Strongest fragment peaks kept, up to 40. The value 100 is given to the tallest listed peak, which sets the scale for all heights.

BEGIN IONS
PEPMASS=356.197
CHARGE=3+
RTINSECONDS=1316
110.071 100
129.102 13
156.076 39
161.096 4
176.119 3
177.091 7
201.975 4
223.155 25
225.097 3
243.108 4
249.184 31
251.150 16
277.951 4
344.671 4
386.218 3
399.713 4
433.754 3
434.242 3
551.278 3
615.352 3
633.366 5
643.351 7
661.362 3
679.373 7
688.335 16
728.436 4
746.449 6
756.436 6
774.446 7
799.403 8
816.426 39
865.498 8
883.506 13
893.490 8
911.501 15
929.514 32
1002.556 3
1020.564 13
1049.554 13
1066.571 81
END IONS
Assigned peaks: 156.08: y1+ +H | 243.11: y2+ +S | 688.34: y6+ | 344.67: y6++ | 816.43: y7+ +K | 929.51: y8+ +L | 251.15: b2+ +HL | 911.50: b8+ | 225.10: y2-H2O+ | 799.40: y7-NH3+ | 399.71: y7-H2O++ | 893.49: b8-H2O+ | 223.16: a2+ | 883.51: a8+ | 1066.57: precursor+ | 110.07: immonium H
Leading candidate: HLKSRTTSH
Confidence: 0.99
Could also be: none close
Molecular formula: C44H75N17O14
Calculated mass: 1065.5679 Da
Intensity explained: 72%
From protein: Histone H2A.Z (H2AZ1, P0C0S5)
Position in protein: 36-44
Protein's organism: Homo sapiens
Order not fixed by the main ion series: S4-T7

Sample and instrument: This one is from Homo sapiens. Recorded for this sample: strain: C8166; material: T cell line cells; treatment: uninfected; extract: HLA class I-bound peptides (W6/32 immunoprecipitation). Digestion protocol: none (no protease). Data were collected on Orbitrap Fusion Lumos.